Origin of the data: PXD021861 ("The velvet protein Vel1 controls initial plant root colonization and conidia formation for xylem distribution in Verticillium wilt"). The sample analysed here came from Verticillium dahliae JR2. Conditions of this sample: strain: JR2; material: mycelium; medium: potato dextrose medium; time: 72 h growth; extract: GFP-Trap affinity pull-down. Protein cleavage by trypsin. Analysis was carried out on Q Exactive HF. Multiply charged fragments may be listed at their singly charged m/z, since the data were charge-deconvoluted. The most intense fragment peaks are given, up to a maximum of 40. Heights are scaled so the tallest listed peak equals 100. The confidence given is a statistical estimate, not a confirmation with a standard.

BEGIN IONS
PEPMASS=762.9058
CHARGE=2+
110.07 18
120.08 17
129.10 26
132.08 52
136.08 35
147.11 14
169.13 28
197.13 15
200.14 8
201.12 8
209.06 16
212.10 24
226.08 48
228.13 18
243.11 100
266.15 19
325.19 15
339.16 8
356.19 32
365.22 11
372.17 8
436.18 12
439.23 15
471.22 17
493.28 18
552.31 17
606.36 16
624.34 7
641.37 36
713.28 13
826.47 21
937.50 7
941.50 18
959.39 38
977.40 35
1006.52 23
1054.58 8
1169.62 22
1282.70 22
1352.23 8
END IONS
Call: NQLDLDGKPNLNLA
P(correct): 0.90
Also possible: n/a
Mods: none
Share of listed intensity explained: 44%
Bonds covered: 6 of 13
Observed mass: 1523.797 Da
Termini: one end was not made by the enzyme
Order not fixed by the main ion series: N1-Q2, G7-K8, P9-A14
Peaks accounted for:
226.08  b2-NH3
243.11  b2
325.19  int(PNL)
339.16  b3-NH3
356.19  b3
439.23  int(PNLN)
471.22  b4
552.31  int(PNLNL)
624.34  y6-NH3
641.37  y6
826.47  y8
941.50  y9
1054.58  y10
1169.62  y11
1282.70  y12